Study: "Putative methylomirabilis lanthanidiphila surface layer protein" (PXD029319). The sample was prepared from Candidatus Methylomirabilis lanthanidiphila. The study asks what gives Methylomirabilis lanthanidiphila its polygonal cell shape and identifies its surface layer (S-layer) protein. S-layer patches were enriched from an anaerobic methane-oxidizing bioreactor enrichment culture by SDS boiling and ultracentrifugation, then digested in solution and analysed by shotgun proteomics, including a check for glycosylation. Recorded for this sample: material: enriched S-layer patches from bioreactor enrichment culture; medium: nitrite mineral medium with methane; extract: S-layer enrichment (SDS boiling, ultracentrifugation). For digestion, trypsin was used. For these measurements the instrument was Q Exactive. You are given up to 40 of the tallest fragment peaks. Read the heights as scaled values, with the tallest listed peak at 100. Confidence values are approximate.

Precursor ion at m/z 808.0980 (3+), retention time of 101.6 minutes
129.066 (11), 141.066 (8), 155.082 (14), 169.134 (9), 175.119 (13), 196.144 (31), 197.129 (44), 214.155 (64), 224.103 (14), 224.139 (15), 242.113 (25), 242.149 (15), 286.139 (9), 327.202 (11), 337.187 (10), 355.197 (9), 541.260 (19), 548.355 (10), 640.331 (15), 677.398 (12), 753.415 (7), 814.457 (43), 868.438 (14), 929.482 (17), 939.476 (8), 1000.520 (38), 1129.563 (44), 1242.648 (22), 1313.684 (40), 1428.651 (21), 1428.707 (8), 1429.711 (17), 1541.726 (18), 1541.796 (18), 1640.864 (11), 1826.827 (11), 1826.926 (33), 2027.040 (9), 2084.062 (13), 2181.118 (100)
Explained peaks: y1 +R at 175.119, y4 +FLL at 548.355, y5 +E at 677.398, y6 +H at 814.457, y7 +D at 929.482, y8 +A at 1000.520, y9 +E at 1129.563, y10 +L at 1242.648, y11 +A at 1313.684, y12 +D at 1428.707, y13 +L at 1541.796, y14 +V at 1640.864, y16 +GE at 1826.926, y18 +SL at 2027.040, y19 +G at 2084.062, y20 +P at 2181.118, b2 +QL at 242.149, b2-H2O at 224.139, a2 at 214.155, int PG at 155.082, int PGS-H2O at 224.103, int PGS at 242.113, int GEV at 286.139, int LPGS at 355.197, int PGSLGE at 541.260
Best hit: QLPGSLGEVLDALEADHEFLLR [99%]
Chemical formula: C108H172N28O35; Calculated monoisotopic mass: 2421.2540 Da; Precursor mass error: +7.5 ppm; Explained intensity: 72%; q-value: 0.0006; Protein match: Glutamine synthetase (glnA, A0A564ZKI3); Order not fixed by the main ion series: Q1-L2, S5-L6, G7-E8, F19-L21